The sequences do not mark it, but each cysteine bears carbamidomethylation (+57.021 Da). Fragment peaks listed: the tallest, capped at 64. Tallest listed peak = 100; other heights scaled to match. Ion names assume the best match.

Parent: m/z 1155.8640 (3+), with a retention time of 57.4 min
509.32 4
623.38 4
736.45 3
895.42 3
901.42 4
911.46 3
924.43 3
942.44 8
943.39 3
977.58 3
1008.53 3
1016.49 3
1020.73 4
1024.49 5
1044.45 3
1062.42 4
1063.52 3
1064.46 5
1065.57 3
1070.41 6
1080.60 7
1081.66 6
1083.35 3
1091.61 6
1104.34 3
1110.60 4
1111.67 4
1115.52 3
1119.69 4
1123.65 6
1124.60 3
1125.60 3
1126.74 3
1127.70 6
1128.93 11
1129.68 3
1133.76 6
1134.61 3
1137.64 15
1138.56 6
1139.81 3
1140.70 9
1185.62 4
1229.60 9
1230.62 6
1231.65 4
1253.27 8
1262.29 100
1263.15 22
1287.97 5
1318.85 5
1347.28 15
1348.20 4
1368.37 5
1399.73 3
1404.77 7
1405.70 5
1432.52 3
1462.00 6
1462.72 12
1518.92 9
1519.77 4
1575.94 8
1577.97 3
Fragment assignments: 901.42 y6, 924.43 b8-H2O, 942.44 b8, 943.39 b8 iso1, 977.58 y15++, 1016.49 y7, 1185.62 y19++, 1262.29 y21++, 1347.28 y23++, 1462.72 y25++, 1518.92 y26++, 1575.94 y27++
Matches: {"WELLDDGIPGTEGEFFAKDLSQ[+0.9840]DTWYEFR": "weak", "WELLDDGIPGTEGEFFAKDLSQDTWYEFR via the M+1 peak": "very weak"}

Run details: Mass spectrometer Orbitrap Fusion ETD, fragmentation CID. Fragment m/z values are accurate only to about 0.5. Source: synthetic peptides.